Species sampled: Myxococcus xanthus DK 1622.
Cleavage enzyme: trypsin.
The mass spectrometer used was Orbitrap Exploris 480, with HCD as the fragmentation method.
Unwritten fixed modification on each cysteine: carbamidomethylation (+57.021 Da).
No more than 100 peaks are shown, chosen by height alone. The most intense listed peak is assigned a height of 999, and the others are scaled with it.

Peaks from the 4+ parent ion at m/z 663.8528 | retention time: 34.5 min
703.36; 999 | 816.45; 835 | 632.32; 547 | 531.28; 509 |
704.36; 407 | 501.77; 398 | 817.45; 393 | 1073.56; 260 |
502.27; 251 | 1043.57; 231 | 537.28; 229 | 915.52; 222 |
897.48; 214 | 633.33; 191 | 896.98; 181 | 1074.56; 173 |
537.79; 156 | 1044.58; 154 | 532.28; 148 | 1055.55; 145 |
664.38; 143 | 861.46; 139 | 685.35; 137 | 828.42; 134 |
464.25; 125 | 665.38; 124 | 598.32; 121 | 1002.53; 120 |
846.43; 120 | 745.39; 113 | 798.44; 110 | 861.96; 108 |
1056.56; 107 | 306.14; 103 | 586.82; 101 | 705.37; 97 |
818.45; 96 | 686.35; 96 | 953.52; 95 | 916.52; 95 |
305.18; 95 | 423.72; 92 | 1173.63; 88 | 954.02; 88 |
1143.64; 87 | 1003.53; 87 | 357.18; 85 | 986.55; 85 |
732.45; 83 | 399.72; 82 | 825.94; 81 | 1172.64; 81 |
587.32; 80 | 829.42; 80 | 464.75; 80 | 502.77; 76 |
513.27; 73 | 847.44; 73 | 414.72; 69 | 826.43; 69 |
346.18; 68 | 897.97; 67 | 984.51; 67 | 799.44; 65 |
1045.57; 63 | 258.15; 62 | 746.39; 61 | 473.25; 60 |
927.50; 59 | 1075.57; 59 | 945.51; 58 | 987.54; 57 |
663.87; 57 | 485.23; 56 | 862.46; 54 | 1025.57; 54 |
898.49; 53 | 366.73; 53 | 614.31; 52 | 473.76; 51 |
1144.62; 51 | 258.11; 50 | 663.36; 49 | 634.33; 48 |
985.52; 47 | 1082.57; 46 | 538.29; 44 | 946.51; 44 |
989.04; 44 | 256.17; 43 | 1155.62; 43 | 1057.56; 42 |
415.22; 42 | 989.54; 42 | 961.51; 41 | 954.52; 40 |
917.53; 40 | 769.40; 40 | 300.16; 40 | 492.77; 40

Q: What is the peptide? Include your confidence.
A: AYAALDAALAALQEHPNAEPPLHIR
Match probability: 99%

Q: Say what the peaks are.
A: 256.17 int(AAL); 258.11 int(DAA); 300.16 int(ALD); 306.14 b3; 366.73 y6^2; 513.27 y13^3; 598.32 y16^3; 632.32 y11-17^2; 732.45 y6; 769.40 y13^2; 825.94 y14^2; 826.43 y14^2 iso1; 861.46 y15^2; 861.96 y15^2 iso1; 862.46 y15^2 iso2; 896.98 y16^2; 897.48 y16^2 iso1; 915.52 y8-17; 916.52 y8-17 iso1; 953.52 y17^2; 954.02 y17^2 iso1; 954.52 y17^2 iso2; 984.51 b11-18; 985.52 b11-18 iso1; 989.04 y18^2; 989.54 y18^2 iso1; 1002.53 b11; 1003.53 b11 iso1; 1073.56 y20-17^2; 1143.64 y10
Apparently also in the isolation window: LQDQLFTVGAVLATPEGTK (3+, m/z 663.36): 305.18 y3; 357.18 b3; 531.28 y5; 703.36 y7; 745.39 b6; 816.45 y8; 846.43 b7; 1043.57 y11; 1172.64 b11